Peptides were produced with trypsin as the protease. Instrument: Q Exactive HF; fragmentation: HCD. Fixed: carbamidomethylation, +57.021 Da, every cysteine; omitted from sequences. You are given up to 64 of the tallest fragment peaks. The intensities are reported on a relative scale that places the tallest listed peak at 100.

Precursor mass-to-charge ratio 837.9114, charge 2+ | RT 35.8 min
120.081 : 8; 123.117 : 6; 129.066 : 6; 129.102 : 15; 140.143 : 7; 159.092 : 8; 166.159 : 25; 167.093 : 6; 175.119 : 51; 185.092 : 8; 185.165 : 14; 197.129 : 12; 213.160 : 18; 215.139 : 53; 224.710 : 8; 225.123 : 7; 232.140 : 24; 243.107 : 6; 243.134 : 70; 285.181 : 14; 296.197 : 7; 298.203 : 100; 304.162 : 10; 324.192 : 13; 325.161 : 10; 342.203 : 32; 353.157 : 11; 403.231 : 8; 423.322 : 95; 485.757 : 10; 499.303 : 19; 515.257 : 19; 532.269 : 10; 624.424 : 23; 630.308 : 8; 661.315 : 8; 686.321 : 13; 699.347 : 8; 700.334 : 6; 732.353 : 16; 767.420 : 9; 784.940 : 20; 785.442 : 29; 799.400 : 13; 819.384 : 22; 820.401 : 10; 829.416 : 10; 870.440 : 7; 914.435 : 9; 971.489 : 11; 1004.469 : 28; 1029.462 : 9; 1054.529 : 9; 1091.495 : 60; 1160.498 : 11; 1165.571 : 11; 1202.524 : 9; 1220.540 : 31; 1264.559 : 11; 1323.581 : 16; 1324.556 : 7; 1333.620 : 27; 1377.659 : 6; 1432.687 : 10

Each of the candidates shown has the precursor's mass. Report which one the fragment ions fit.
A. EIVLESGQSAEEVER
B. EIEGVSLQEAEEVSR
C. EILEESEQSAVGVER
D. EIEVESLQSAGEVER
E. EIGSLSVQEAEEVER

A
b and y ions matched in the spectrum: 14 for A, 4 for B, 5 for C, 6 for D and 8 for E.

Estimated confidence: 0.99
Interpreted peaks: y1 (175.119) | internal-IV-CO (185.165) | internal-IV (213.160) | a2 (215.139) | b2-H2O (225.123) | b2 (243.134) | y2 (304.162) | b3-H2O (324.192) | b3 (342.203) | y3 (403.231) | y4 (532.269) | y5 (661.315) | y6 (732.353) | y7 (819.384) | y9 (1004.469) | y10 (1091.495) | y11-H2O (1202.524) | y11 (1220.540) | y12 (1333.620) | y13 (1432.687)